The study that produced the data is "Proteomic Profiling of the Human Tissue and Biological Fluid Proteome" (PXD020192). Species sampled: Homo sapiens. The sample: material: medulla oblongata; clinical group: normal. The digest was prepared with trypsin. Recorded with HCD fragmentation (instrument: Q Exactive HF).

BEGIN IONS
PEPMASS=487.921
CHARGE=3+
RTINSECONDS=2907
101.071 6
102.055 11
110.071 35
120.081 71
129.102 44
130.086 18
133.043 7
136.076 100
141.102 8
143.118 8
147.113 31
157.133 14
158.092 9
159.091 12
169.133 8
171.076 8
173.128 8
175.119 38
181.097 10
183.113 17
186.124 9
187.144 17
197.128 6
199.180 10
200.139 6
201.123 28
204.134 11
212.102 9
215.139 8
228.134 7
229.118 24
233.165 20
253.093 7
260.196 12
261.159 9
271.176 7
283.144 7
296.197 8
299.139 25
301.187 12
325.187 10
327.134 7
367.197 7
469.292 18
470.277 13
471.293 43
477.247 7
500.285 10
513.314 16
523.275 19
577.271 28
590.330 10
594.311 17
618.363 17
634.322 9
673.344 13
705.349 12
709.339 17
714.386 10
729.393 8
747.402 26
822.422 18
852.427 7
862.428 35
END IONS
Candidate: YYVTIIDAPGH(+57.02)R
Estimated confidence: 70%
Other contenders: something unlisted, probability 30%
Measured neutral mass: 1460.741 Da
Assigned peaks:
110.071: immonium H
136.076: immonium Y
158.092: y1-NH3
175.119: y1
299.139: a2
327.134: b2
523.275: y4
594.311: y5
709.339: y6
822.422: y7